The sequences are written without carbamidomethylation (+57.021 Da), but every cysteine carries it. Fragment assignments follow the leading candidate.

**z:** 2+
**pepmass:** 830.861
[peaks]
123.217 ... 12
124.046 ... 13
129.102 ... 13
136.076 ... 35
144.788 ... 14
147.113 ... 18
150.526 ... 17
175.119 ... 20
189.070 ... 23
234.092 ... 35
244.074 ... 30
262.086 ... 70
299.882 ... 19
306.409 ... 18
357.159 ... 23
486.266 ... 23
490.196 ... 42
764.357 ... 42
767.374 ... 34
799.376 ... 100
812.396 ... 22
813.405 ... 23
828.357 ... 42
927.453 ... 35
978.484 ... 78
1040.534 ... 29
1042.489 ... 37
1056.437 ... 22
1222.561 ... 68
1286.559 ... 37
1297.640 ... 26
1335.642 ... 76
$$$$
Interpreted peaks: 175.119 is y1 | 828.357 is y6 | 1042.489 is y8 | 1286.559 is y10 | 262.086 is b2 | 490.196 is b4 | 486.266 is y4-CH4SO | 764.357 is y6-CH4SO | 978.484 is y8-CH4SO | 1222.561 is y10-CH4SO | 1335.642 is y11-CH4SO | 244.074 is b2-H2O | 357.159 is b3-H2O | 234.092 is a2 | 136.076 is Y immonium
Candidate peptides:
1. CTLDETLYDVM(+15.99)ER	0.99
Modified residues: oxidation on M11
Theoretical neutral mass: 1659.7120 Da
Bonds covered: 6 of 12
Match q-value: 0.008

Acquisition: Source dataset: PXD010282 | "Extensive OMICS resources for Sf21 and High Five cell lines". The study covers Spodoptera frugiperda and Trichoplusia ni. Experimental condition: strain: High Five; material: cells; extract: tryptic peptides, high pH reversed-phase prefractionated; method: MaxQuant Andromeda peak list, HCD FTMS. The digestion used trypsin. Where isotope peaks gave a fragment's charge, it was converted to its singly charged m/z.